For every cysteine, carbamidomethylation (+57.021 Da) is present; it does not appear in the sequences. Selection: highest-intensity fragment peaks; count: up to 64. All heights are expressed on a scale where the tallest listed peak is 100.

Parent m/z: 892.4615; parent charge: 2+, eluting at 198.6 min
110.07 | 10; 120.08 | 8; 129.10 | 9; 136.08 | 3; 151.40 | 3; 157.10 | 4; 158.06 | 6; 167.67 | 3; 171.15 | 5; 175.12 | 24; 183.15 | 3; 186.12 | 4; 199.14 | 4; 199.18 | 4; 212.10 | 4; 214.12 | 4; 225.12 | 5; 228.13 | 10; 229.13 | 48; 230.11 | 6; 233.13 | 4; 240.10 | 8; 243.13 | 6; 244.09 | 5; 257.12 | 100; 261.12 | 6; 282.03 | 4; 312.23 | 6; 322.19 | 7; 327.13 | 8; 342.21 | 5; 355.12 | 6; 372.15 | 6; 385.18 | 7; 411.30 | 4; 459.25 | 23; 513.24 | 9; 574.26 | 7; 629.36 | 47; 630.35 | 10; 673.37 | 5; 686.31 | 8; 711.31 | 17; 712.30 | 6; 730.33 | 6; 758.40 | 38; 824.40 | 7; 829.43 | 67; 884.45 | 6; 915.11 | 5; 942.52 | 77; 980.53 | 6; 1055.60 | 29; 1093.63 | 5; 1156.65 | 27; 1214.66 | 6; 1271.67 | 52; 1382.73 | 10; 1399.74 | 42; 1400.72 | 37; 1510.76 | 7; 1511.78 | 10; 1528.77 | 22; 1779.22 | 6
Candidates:
1) (carb)-GGVQQDTILAEGLHFR (near certain)
Mods: carbamylation on the N-terminus
Chemical formula: C77H122N24O25
Share of listed intensity explained: 74%
Backbone bonds with an ion: 13 of 15
Identified fragments:
110.07 | 10 <H immonium>; 120.08 | 8 <F immonium>; 129.10 | 9 <int(GV-CO)>; 136.08 | 3 <unknown>; 151.40 | 3 <unknown>; 157.10 | 4 <int(GV)>; 158.06 | 6 <b(2)>; 167.67 | 3 <unknown>; 171.15 | 5 <unknown>; 175.12 | 24 <y(1)>; 183.15 | 3 <unknown>; 186.12 | 4 <unknown>; 199.14 | 4 <unknown>; 199.18 | 4 <unknown>; 212.10 | 4 <unknown>; 214.12 | 4 <unknown>; 225.12 | 5 <unknown>; 228.13 | 10 <int(VQ)>; 229.13 | 48 <a(3)>; 230.11 | 6 <unknown>; 233.13 | 4 <unknown>; 240.10 | 8 <unknown>; 243.13 | 6 <unknown>; 244.09 | 5 <int(QD)>; 257.12 | 100 <b(3)>; 261.12 | 6 <unknown>; 282.03 | 4 <unknown>; 312.23 | 6 <unknown>; 322.19 | 7 <y(2)>; 327.13 | 8 <unknown>; 342.21 | 5 <unknown>; 355.12 | 6 <unknown>; 372.15 | 6 <int(QQD)>; 385.18 | 7 <b(4)>; 411.30 | 4 <unknown>; 459.25 | 23 <y(3)>; 513.24 | 9 <b(5)>; 574.26 | 7 <unknown>; 629.36 | 47 <y(5)>; 630.35 | 10 <unknown>; 673.37 | 5 <unknown>; 686.31 | 8 <unknown>; 711.31 | 17 <b(7)-H2O>; 712.30 | 6 <b(7)-NH3>; 730.33 | 6 <unknown>; 758.40 | 38 <y(6)>; 824.40 | 7 <b(8)-H2O>; 829.43 | 67 <y(7)>; 884.45 | 6 <unknown>; 915.11 | 5 <unknown>; 942.52 | 77 <y(8)>; 980.53 | 6 <unknown>; 1055.60 | 29 <y(9)>; 1093.63 | 5 <unknown>; 1156.65 | 27 <y(10)>; 1214.66 | 6 <unknown>; 1271.67 | 52 <y(11)>; 1382.73 | 10 <y(12)-NH3>; 1399.74 | 42 <y(12)>; 1400.72 | 37 <unknown>; 1510.76 | 7 <y(13)-NH3>; 1511.78 | 10 <unknown>; 1528.77 | 22 <unknown>; 1779.22 | 6 <unknown>

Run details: The analysed material came from Homo sapiens. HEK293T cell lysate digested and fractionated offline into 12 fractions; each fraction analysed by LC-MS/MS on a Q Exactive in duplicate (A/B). The sample: strain: HEK293T; material: cells; method: Q Exactive, data-dependent MS/MS. Peptide fragmentation: HCD.